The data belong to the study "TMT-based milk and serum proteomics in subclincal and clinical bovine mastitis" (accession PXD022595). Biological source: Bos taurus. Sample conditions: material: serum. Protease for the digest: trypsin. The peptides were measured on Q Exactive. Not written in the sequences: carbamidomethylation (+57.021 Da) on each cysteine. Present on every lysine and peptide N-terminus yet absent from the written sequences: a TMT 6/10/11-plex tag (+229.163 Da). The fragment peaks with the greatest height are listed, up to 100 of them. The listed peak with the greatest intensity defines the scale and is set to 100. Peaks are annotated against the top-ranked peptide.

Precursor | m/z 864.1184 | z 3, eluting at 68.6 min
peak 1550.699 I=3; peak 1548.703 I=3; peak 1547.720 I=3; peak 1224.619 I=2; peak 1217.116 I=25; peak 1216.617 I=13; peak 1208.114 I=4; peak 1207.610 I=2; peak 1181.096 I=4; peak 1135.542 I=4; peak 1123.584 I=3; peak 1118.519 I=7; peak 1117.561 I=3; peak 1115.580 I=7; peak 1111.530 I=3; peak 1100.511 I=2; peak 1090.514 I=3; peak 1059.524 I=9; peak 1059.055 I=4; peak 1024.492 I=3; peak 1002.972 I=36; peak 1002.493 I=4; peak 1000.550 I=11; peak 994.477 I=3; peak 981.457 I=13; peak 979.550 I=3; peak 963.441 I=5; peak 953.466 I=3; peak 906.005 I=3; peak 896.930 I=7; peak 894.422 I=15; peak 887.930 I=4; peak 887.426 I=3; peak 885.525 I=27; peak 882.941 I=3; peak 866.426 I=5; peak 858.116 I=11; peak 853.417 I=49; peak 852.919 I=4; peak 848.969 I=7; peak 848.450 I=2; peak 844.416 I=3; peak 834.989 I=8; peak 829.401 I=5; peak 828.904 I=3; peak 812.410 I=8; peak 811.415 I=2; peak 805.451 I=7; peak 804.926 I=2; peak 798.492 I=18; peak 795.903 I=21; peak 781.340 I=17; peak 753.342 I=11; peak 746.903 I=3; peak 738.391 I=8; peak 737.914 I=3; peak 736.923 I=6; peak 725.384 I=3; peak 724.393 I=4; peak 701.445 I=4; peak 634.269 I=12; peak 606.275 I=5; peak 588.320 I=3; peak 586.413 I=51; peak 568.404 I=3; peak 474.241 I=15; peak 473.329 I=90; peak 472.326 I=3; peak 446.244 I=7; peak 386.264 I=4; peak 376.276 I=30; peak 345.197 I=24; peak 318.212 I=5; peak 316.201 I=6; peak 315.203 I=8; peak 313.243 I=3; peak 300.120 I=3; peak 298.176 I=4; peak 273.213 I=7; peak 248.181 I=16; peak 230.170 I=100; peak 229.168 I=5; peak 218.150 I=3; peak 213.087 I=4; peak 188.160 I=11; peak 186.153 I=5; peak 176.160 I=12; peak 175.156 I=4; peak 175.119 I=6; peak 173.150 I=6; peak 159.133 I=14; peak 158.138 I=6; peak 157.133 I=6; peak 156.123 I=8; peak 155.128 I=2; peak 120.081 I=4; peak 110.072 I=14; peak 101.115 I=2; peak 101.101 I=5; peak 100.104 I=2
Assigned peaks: {"376.28": "y1", "473.33": "y2", "586.41": "y3", "701.45": "y4", "798.49": "y5", "885.53": "y6", "1000.55": "y7", "1115.58": "y8", "736.92": "y9²⁺", "805.45": "y10²⁺", "848.97": "y11²⁺", "1059.06": "y14²⁺", "1123.58": "y15²⁺", "345.20": "b1", "474.24": "b2", "634.27": "b3", "781.34": "b4", "894.42": "b5", "981.46": "b6", "1118.52": "b7", "738.39": "b8²⁺", "795.90": "b9²⁺", "853.42": "b10²⁺", "896.93": "b11²⁺", "1002.97": "b13²⁺", "1059.52": "b14²⁺", "568.40": "y3-H2O", "963.44": "b6-H2O", "1100.51": "b7-H2O", "844.42": "b10-H2O²⁺", "887.93": "b11-H2O²⁺", "446.24": "a2", "606.28": "a3", "753.34": "a4", "866.43": "a5", "953.47": "a6", "1090.51": "a7", "858.12": "p-H2O³⁺", "213.09": "internal-PD", "300.12": "internal-DSP", "588.32": "internal-KDD", "725.38": "internal-HKDD", "110.07": "imm H", "120.08": "imm F", "230.17": "tag ion"}
Sequence: N[Deamidated]ECFLSHKDDSPDLPK
Estimated confidence: 0.99
Could also be: none in contention
Precursor error: -0.8 ppm
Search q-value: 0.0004
Precursor neutral mass: 2589.333 Da
Order not shown by the fragments: none